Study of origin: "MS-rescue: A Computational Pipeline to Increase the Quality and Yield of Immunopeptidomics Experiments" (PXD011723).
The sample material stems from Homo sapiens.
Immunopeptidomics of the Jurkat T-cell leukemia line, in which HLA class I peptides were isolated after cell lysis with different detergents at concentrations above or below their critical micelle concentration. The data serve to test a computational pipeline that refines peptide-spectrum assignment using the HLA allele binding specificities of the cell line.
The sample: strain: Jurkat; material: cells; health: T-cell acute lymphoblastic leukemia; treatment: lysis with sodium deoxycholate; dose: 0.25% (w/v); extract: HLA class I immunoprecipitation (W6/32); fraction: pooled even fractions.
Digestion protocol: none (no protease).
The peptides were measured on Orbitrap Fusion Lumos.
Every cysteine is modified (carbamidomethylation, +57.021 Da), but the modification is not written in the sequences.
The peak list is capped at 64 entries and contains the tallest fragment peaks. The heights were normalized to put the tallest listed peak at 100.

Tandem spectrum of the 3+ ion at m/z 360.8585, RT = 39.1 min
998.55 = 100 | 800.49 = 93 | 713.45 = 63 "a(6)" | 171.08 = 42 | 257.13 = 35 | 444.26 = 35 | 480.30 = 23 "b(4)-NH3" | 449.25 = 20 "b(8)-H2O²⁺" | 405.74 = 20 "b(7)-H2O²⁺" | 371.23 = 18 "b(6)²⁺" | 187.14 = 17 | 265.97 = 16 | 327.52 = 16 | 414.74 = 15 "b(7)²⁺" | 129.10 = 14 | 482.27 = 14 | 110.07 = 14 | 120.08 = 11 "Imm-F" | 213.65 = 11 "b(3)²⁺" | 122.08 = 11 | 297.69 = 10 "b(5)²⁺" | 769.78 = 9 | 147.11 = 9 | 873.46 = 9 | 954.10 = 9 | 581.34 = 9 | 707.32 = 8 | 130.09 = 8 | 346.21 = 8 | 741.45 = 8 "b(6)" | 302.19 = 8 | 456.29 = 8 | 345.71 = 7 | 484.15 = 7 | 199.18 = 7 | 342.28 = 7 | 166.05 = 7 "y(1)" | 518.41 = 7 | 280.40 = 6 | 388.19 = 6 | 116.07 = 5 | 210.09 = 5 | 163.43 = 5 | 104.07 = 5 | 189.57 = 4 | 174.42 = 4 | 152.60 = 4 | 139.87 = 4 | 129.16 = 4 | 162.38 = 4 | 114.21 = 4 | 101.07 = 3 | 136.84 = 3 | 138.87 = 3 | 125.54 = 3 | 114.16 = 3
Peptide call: RLRAPFSSM[Oxidation]
Posterior probability: 0.99
Other contenders: n/a
Formula: C46H77N15O13S | Calculated mass: 1079.5546 Da | Error: -0.9 ppm | Matched intensity: 26% | Cleavages seen: 5 of 8 | Protein match: Deoxyguanosine kinase, mitochondrial (DGUOK, Q16854) | Location: 10-18 | Species: Homo sapiens | Observed mass: 1079.554 Da | Stretches of unproven order: R1-R3, A4-P5